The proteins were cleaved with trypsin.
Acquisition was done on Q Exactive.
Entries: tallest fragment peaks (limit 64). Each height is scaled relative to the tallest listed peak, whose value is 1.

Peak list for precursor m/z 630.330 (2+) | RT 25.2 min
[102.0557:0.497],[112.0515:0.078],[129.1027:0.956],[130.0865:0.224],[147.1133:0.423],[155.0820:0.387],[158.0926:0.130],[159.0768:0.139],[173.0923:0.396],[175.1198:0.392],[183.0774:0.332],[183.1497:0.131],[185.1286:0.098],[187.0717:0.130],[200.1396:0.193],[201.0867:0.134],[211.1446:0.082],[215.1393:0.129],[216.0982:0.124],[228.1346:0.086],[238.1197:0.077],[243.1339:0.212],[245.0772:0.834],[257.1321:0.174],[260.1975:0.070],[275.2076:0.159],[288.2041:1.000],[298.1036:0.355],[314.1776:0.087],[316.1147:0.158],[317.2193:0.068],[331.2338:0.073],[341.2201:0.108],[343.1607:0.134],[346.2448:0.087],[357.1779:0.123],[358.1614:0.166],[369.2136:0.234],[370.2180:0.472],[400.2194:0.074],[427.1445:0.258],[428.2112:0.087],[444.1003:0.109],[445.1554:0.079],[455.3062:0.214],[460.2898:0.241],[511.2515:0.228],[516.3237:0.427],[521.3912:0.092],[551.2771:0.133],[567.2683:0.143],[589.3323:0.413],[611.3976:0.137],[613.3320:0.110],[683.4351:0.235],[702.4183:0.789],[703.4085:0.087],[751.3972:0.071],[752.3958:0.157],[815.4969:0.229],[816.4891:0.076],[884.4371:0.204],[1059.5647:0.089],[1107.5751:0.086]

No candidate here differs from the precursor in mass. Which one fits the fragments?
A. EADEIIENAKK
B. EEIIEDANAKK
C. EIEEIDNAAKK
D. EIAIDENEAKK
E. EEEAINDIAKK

(A)

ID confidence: 0.99
Fragment annotation: a(1) 102.06, y(1)-H2O 129.10, y(1)-NH3 130.09, y(1) 147.11, a(2) 173.09, b(2)-H2O 183.08, b(2) 201.09, y(2) 275.21, b(3)-H2O 298.10, b(3) 316.11, y(3) 346.24, int. IEN 357.18, int. DEI 358.16, b(4)-H2O 427.14, int. IENA 428.21, b(4) 445.16, y(4) 460.29, y(5) 589.33, y(6) 702.42, y(7) 815.50, y(9) 1059.56